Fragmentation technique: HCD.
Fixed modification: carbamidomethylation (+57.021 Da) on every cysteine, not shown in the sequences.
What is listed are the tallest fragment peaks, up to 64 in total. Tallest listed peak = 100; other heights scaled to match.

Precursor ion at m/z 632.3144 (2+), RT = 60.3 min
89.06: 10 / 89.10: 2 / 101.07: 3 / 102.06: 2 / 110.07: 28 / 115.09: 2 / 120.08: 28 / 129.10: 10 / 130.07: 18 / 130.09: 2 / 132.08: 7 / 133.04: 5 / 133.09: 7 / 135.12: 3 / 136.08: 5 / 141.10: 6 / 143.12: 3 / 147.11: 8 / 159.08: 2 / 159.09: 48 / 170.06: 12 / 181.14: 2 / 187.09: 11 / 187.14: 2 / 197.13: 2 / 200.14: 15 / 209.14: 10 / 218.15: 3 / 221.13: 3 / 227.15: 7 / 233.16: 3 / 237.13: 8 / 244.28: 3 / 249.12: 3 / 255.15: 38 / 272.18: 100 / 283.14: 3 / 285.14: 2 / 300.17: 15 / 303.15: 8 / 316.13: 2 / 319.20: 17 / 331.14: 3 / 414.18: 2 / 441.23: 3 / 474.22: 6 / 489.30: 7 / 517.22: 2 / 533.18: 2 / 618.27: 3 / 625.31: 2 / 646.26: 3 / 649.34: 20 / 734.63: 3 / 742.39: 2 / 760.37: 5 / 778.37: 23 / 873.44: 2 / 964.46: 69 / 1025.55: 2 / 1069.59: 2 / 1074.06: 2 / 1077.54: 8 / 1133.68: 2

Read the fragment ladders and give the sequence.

The precursor ion at m/z 632.3144 carries charge 2+, so its neutral mass is 1262.614 Da.

y series, C-terminal residue first, counted from water plus a proton (19.018):
y1 147.11: +128.09 = K
y2 218.15: +71.04 = A
y3 319.20: +101.05 = T
y5 489.30: +170.10 = possibly A + V, or G + L/I (order not shown)
y6 649.34: +160.04 = C(+57.02)
y7 778.37: +129.03 = E
y8 964.46: +186.09 = W
y9 1077.54: +113.08 = L/I
Last y ion to MH+: 186.08 = W

Combined: WLWEC[170.10 Da]TAK. These steps give only the mass of each gap. Any L could be I.

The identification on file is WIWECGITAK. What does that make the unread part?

The gap of 170.10 is GI, calculated 170.106.
The whole peptide comes to 1262.612 Da, against 1262.614 measured.

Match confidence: almost certain, 99%
Peak identities:
* 272.18 = a2
* 964.46 = y8
* 159.09 = Imm-W
* 778.37 = y7
* 649.34 = y6
* 319.20 = y3
* 300.17 = b2
* 129.10 = y1-18
* 1077.54 = y9
* 147.11 = y1
* 489.30 = y5
* 474.22 = y8-17^2
* 133.04 = Imm-C(cam)
* 760.37 = y7-18
* 218.15 = y2
* 331.14 = CGI internal
* 316.13 = WE internal
* 130.09 = y1-17
* 102.06 = Imm-E
* 533.18 = WECG internal